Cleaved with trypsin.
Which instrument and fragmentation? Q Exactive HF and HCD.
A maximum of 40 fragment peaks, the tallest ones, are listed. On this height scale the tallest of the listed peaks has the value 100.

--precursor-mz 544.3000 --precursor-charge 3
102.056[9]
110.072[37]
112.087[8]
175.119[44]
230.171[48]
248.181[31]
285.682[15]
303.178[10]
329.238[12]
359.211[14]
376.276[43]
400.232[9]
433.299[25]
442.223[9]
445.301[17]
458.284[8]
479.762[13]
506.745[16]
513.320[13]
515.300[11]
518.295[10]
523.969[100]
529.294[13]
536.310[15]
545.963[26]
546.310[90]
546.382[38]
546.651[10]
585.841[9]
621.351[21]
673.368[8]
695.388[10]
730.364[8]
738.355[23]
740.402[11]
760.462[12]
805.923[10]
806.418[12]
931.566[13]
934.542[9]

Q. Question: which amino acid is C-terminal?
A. It is lysine (K).

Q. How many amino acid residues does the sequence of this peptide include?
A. A total of 10 residues.

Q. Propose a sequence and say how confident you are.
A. [+229.1629]-EVWC[+57.0215]VGTHGK[+229.1629]
Probability: 98%

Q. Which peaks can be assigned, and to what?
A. 376.276 y(1); 433.299 y(2); 285.682 y(3)²⁺; 359.211 b(1); 458.284 b(2); 102.056 immonium E; 110.072 immonium H; 230.171 whole tag

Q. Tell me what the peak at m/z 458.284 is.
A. Peak m/z 458.284 -> b(2): the first 2 residues (EV), charge 1+.

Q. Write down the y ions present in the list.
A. y1, y2 and y3.

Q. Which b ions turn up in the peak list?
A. b1 and b2.

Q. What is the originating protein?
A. Tripartite motif-containing 41 (Trim41, F1LMK2), residues 546 to 555.